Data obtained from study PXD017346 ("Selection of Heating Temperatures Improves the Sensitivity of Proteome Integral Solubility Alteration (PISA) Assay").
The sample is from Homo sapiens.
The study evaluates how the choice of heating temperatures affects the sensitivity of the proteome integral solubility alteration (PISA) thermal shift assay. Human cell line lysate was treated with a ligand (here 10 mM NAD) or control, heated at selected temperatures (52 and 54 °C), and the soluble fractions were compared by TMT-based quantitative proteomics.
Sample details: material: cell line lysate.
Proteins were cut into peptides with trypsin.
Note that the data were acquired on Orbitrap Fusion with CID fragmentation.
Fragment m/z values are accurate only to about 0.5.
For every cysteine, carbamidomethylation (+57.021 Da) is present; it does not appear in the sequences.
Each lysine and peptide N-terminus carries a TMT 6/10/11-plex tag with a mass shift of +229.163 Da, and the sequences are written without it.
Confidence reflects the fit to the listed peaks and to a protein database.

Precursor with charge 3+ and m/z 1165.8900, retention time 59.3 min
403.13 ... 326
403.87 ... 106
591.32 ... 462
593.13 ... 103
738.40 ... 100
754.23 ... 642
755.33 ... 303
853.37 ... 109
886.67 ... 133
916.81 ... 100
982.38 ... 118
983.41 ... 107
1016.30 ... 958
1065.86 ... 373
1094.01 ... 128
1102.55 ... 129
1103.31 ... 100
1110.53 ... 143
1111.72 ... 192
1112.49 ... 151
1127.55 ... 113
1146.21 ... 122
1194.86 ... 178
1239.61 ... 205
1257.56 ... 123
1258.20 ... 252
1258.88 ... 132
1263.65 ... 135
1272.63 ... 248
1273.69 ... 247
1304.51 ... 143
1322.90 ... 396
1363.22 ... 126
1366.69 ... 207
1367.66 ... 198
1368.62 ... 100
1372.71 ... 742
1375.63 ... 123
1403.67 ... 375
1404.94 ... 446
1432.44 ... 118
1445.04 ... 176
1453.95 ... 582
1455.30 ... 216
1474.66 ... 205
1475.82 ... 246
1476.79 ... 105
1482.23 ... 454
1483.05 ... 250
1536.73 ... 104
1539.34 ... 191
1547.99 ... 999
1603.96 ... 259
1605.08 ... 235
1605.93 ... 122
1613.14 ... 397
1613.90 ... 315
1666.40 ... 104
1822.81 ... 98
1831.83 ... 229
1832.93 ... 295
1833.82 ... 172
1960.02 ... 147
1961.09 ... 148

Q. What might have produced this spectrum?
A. VAEDLESEGLMAEEVQAVQQQEVYGMMPR
Certainty: firm, 99%

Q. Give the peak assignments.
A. y_3 +MPR (403.13); y_5 +GM (591.32); y_6 +Y (754.23); y_7 +V (853.37); y_8 +E (982.38); y_9 +Q (1110.53); y_11 +QQ (1366.69); y_13 +AV (1536.73); b_6 (886.67); b_8 +SE (1102.55); b_10 +GL (1272.63); b_11 +M (1403.67); b_12 +A (1474.66); b_15 +EEV (1831.83); b_15^2+ (916.81); b_16 +Q (1960.02); b_17^2+ +A (1016.30); b_18^2+ +V (1065.86); b_21^2+ +QQQ (1257.56); b_27^2+ (1613.14); a_11 (1375.63); b_27-H2O^2+ or b_13 (1603.96); y_6 M+1 (755.33); b_10 M+1 (1273.69); y_11 M+1 (1367.66); b_15 M+1 (1832.93); b_16 M+1 (1961.09)

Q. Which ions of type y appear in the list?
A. y3, y5, y6, y7, y8, y9, y11 and y13.

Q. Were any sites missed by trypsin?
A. It has none.